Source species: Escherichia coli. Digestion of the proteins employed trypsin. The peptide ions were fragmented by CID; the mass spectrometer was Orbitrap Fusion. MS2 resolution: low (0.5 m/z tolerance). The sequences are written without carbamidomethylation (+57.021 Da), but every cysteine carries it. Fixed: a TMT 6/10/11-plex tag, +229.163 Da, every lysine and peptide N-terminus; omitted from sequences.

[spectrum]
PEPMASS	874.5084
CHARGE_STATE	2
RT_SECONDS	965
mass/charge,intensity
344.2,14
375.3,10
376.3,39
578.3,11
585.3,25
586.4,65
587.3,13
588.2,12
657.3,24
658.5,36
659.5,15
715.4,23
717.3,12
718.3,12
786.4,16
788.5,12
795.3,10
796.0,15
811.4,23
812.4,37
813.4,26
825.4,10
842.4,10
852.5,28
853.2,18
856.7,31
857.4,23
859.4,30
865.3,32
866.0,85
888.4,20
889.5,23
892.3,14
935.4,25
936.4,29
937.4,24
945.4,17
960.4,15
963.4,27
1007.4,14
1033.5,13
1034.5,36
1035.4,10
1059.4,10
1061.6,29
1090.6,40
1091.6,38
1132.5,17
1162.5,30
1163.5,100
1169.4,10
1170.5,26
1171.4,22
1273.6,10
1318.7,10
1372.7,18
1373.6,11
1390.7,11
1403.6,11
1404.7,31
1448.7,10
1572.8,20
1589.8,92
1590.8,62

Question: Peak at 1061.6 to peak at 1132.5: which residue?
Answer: Difference 70.9, in line with alanine (A) (residue mass 71.0).

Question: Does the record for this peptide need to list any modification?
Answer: Modifications to report: none.

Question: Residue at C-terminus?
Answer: K, lysine.

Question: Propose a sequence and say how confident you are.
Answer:
- EASVATATQVQGK, confident

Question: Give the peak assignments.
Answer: y1+ at 376.3 | prec-H2O++ at 865.3 | b7+ at 859.4 | y8+ at 1061.6 | b10-NH3+ at 1170.5 | y6+ at 889.5 | b10-NH3+ isotope at 1171.4 | b12+ at 1372.7 | y9+ at 1132.5 | b8+ or y7+ at 960.4 | y5+ or b6+ at 788.5 | b12+ isotope at 1373.6 | y11+ at 1318.7

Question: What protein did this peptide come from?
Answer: Bifunctional purine biosynthesis protein PurH (purH, Q8X611), residues 246 to 258.

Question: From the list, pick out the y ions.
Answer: y1, y6, y8, y9 and y11.